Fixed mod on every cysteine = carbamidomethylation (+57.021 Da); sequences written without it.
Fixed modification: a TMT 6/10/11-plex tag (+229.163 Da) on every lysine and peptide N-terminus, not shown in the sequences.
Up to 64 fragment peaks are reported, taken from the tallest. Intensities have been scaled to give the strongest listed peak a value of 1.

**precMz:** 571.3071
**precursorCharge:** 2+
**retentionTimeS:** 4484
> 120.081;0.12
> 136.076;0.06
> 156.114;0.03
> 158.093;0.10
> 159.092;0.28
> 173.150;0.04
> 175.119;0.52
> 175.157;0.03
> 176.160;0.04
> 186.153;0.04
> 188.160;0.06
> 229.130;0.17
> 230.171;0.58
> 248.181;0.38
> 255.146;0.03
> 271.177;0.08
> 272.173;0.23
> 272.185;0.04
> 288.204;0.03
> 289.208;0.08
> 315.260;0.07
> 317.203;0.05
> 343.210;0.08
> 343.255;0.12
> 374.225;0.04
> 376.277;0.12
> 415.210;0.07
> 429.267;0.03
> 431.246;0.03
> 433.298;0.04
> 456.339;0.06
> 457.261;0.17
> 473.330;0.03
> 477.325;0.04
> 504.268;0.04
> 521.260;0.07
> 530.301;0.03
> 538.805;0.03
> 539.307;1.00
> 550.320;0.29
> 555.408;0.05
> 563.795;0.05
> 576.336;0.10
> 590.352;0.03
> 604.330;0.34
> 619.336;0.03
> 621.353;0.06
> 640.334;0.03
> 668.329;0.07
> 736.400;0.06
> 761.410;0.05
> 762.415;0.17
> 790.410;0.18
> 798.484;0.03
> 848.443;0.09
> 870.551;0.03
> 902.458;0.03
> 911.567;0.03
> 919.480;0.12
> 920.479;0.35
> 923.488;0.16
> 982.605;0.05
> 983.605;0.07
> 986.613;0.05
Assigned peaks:
175.12	y(1)
288.20	y(2)
621.35	y(4)
317.20	b(1)
374.23	b(2)
521.26	b(3)
668.33	b(4)
158.09	y(1)-NH3
271.18	y(2)-NH3
457.26	y(3)-NH3
604.33	y(4)-NH3
761.41	y(6)-CH4SO
790.41	b(5)-CH4SO
289.21	a(1)
640.33	a(4)
539.31	precursor-CH4SO++
120.08	imm(F)
159.09	imm(W)
230.17	whole tag
Proposed peptide: SGM[+15.9949]FWLR 0.99
Modified residues: oxidation on M3
Formula: C50[13C]4H81N12[15N]O12S
Calculated monoisotopic mass: 1140.5953 Da
Precursor mass error: +3.8 ppm
Explained intensity: 51%
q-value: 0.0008
Taxon: Mus musculus
Residues the ladder does not order: none

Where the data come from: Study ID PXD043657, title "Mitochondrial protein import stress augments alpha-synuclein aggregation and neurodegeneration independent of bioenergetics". The material is from Mus musculus. Sample details: material: spinal cord, Triton X-100 insoluble fraction; extract: 0.5% Triton X-100 insoluble fraction. Cleavage enzyme: trypsin. The data come from Orbitrap Fusion Lumos.